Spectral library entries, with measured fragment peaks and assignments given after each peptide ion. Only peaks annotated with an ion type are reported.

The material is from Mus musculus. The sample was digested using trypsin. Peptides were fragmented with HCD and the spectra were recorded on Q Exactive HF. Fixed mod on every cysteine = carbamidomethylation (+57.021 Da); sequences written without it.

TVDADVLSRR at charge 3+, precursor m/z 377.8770
```text
112.087 ... 7 [imm R-NH3]
173.129 ... 100 [a2]
175.119 ... 47 [y1]
201.124 ... 25 [b2]
302.099 ... 24 [DAD internal]
315.706 ... 22 [y5^2]
401.167 ... 6 [VDAD internal]
401.226 ... 18 [y3-NH3]
408.738 ... 17 [y7^2]
418.253 ... 6 [y3]
466.252 ... 13 [y8^2]
514.310 ... 26 [y4-NH3]
613.379 ... 7 [y5-NH3]
728.407 ... 7 [y6-NH3]
```
Reliability: high

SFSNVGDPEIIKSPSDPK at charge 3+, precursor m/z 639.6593
```text
120.081 ... 45 [imm F]
129.103 ... 64 [y1-H2O]
130.087 ... 19 [y1-NH3]
147.113 ... 26 [y1]
186.124 ... 7 [NV-CO internal]
199.108 ... 7 [PE-CO internal]
202.082 ... 25 [SN internal]
207.113 ... 100 [a2]
214.119 ... 5 [NV internal]
226.155 ... 17 [y2-H2O]
227.103 ... 20 [PE internal]
235.108 ... 23 [b2]
244.166 ... 93 [y2]
272.125 ... 4 [VGD internal]
300.119 ... 5 [PSD internal]
304.130 ... 5 [b3-H2O]
322.140 ... 3 [b3]
340.187 ... 21 [PEI internal]
342.130 ... 5 [DPE internal]
387.151 ... 6 [SPSD internal]
399.152 ... 5 [GDPE internal]
453.272 ... 8 [PEII internal]
535.251 ... 3 [b5]
543.277 ... 9 [y5]
630.311 ... 10 [y6]
668.399 ... 5 [PEIIKS internal]
758.405 ... 8 [y7]
871.491 ... 9 [y8]
984.572 ... 5 [y9]
1210.664 ... 7 [y11]
```
Reliability: high

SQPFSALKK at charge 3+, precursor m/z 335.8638
```text
120.081 ... 52 [imm F]
129.103 ... 100 [y1-H2O]
130.087 ... 27 [y1-NH3]
147.113 ... 27 [y1]
199.072 ... 4 [b2-NH3]
216.098 ... 13 [b2]
257.197 ... 6 [y2-H2O]
275.208 ... 18 [y2]
388.292 ... 7 [y3]
459.330 ... 5 [y4]
546.361 ... 16 [y5]
693.430 ... 18 [y6]
```
Reliability: high